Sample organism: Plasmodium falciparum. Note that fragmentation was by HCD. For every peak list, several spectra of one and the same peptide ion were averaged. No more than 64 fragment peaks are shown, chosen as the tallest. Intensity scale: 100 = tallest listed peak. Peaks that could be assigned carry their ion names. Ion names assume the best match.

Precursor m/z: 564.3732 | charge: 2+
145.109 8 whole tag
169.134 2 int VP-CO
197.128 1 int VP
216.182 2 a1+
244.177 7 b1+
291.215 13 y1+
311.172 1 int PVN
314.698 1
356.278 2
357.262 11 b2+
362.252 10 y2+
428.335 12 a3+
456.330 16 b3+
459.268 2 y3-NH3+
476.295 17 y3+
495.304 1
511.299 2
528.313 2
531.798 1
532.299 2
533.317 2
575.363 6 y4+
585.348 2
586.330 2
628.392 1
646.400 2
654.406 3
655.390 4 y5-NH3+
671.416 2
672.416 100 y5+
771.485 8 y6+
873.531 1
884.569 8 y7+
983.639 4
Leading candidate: (itraq4)-VLVPVNAK(itraq4)
Assignment confidence: secure
Calculated mass: 1126.7318 Da
Backbone bonds with an ion: 7 of 7